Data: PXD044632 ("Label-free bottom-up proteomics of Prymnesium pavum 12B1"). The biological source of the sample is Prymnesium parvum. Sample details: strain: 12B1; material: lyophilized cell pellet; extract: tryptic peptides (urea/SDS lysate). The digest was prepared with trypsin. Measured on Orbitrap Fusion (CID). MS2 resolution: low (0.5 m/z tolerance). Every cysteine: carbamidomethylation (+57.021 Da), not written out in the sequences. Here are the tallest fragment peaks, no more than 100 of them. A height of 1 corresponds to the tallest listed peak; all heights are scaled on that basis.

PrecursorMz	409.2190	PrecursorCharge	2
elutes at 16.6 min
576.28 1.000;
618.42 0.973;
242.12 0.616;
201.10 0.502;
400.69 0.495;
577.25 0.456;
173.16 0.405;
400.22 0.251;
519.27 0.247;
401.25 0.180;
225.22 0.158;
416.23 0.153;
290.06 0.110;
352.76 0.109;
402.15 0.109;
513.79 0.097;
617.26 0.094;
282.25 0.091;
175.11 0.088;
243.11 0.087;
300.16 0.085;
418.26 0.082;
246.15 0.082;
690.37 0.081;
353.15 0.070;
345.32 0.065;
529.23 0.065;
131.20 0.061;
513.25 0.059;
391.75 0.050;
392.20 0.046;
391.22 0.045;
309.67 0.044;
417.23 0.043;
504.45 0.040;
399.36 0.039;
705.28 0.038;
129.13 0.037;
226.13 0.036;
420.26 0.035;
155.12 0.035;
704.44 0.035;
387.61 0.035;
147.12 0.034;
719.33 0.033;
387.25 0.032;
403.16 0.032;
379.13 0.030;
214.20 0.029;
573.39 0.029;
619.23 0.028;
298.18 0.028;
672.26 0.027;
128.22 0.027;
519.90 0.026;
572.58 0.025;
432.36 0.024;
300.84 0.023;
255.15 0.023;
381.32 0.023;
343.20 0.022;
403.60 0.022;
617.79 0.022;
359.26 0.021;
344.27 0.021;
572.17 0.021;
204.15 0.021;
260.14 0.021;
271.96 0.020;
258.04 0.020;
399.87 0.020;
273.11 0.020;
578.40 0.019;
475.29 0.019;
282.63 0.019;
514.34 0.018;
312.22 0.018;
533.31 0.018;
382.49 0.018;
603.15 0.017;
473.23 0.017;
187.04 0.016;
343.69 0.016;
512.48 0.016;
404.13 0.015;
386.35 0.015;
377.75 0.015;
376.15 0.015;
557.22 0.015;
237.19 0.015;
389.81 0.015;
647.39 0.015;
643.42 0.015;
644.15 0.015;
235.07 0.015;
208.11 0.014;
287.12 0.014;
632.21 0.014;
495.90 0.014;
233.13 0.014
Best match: IQCAVAR (98%)
Molecular formula: C33H60N12O10S | Intensity explained: 40% | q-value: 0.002 | Source protein: PCI domain-containing protein (AB1Y20_021161, A0AB34JKR1) | Protein positions: 83-89 | Protein's organism: Prymnesium parvum | Order not shown by the fragments: none
Assignments: y1 at 175.11 | y2 at 246.15 | y3 at 345.32 | y4 at 416.23 | y5 at 576.28 | y6++ at 352.76 | b2 at 242.12 | b3 at 402.15 | b5 at 572.17 | b2-NH3 at 225.22 | a2 at 214.20 | parent-H2O++ at 400.69 | b3 M+1 at 403.16 | y4 M+1 at 417.23 | y5 M+1 at 577.25